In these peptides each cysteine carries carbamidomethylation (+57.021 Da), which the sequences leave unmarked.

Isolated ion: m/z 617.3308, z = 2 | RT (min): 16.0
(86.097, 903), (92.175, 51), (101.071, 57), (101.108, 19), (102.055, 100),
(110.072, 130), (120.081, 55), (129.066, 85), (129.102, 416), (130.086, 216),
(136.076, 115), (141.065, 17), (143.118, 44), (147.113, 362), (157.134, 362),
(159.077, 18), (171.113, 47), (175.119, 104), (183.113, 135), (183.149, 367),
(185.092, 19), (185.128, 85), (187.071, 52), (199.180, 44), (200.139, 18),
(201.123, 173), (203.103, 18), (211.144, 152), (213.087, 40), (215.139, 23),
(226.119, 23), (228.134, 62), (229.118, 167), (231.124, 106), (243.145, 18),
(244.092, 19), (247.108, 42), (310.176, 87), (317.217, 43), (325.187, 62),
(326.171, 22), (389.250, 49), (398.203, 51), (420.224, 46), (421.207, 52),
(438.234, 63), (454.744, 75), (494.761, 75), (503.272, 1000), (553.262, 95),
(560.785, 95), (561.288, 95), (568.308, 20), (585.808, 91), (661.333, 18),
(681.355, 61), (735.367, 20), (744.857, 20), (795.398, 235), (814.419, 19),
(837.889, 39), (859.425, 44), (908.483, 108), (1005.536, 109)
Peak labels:
ion	m/z
y1	147.113
y2	310.176
y3	438.234
y4	553.262
y5	681.355
y6	795.398
y6++	398.203
y7	908.483
y7++	454.744
y8	1005.536
y8++	503.272
y9++	560.785
b2	229.118
b3	326.171
y1-H2O	129.102
y1-NH3	130.086
y3-H2O	420.224
y3-NH3	421.207
y8-NH3++	494.761
a2	201.123
int(PL-CO)	183.149
int(DP-CO)	185.092
int(LN-CO)	200.139
int(PL)	211.144
int(DP)	213.087
int(LN)	228.134
int(NK)	243.145
int(DQ)	244.092
int(PLN)	325.187
int(PLNKD)	568.308
imm(L/I)	86.097
imm(Q)	101.071
imm(K)	101.108
imm(Y)	136.076
y9++ isotope	561.288
Peptide call: IDPLNKDQYK
P(correct): 0.90
Alternative assignments: none found
Elemental formula: C55H88N14O18
Theoretical neutral mass: 1232.6401 Da
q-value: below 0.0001
Observed mass: 1232.647 Da
Order not shown by the fragments: none

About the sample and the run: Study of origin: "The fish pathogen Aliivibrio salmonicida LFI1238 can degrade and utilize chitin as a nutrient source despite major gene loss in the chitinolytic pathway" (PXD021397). organism=Aliivibrio salmonicida LFI1238. Conditions of this sample: strain: LFI1238; medium: minimal medium with 1% beta-chitin as sole carbon source; time: mid-exponential phase. Protease used: trypsin. For these measurements the instrument was Q Exactive and fragmentation was done by HCD.